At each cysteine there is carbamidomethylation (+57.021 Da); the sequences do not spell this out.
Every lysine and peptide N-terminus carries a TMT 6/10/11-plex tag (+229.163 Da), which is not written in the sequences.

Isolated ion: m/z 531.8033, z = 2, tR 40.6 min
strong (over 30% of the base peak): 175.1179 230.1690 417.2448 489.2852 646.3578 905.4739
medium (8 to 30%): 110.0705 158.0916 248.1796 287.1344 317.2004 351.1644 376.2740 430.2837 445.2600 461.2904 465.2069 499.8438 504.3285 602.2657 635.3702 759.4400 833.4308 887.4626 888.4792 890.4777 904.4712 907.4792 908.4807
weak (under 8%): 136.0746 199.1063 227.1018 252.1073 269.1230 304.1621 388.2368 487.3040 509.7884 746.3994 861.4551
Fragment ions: 646.3578 [b4] | 175.1179 [y1] | 230.1690 [cleaved tag] | 417.2448 [y3] | 888.4792 [b6] | 759.4400 [b5] | 317.2004 [b1] | 430.2837 [b2] | 158.0916 [y1-17] | 287.1344 [y2-17] | 746.3994 [y6] | 304.1621 [y2]
Proposed peptide: SLSEIER
Probability correct: 0.75
Close rivals: SLSELER - 0.15
I/L variants: identical fragment masses.

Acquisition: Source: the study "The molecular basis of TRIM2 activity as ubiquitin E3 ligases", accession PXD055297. Organisms in this study: Homo sapiens and Mus musculus. Sample details: method: TMT isobaric labelling, high pH reversed-phase fractionation, nanoLC-MS/MS DDA; fraction: fraction 7. Proteolytic enzyme: trypsin. Method used for fragmentation: HCD.